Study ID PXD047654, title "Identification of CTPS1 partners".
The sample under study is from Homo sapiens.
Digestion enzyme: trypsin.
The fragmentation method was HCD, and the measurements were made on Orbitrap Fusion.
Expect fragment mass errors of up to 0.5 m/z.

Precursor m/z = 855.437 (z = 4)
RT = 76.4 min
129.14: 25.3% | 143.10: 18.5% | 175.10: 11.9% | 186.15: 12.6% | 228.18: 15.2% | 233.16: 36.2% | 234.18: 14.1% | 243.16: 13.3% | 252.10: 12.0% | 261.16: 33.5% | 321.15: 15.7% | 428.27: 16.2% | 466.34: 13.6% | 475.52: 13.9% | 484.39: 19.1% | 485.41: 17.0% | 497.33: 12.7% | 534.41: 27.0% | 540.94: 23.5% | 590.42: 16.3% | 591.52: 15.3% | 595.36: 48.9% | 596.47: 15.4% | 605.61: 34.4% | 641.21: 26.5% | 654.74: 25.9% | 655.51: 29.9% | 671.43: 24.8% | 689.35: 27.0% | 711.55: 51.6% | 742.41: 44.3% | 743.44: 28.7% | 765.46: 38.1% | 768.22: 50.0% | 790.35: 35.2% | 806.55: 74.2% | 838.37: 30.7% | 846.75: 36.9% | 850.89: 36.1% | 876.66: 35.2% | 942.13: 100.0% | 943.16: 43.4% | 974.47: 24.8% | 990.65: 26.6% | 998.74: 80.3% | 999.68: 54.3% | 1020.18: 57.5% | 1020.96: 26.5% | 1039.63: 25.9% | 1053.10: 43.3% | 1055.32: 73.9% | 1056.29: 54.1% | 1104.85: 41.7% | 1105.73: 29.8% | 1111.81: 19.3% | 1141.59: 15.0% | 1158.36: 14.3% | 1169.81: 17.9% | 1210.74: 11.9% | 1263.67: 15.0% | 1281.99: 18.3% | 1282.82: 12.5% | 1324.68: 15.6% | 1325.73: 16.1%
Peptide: FLVHNVKELEVLLMCNKSYCAEIAHNVSSK, 99%
PTMs: none
Monoisotopic mass: 3417.7247 Da
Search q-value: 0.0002
Protein match: Large ribosomal subunit protein eL32 (RPL32, P62910)
Residues: 77-106
Protein's organism: Homo sapiens
Observed mass: 3417.719 Da
Ions assigned:
m/z 129.14: y1-H2O+
m/z 233.16: a2+
m/z 243.16: b2-H2O+
m/z 261.16: b2+
m/z 321.15: y3+
m/z 428.27: y8++
m/z 484.39: b8++
m/z 497.33: b4+
m/z 534.41: y5+
m/z 540.94: b9++
m/z 590.42: b15+++
m/z 605.61: b10++
m/z 654.74: b11++
m/z 671.43: y6+
m/z 711.55: b12++
m/z 742.41: y7+
m/z 768.22: b13++
m/z 838.37: b7+
m/z 850.89: parent-H2O++++
m/z 942.13: b16++
m/z 990.65: y18-H2O++
m/z 1055.32: y10+
m/z 1056.29: y10+ isotope
m/z 1158.36: y11+
m/z 1169.81: y21++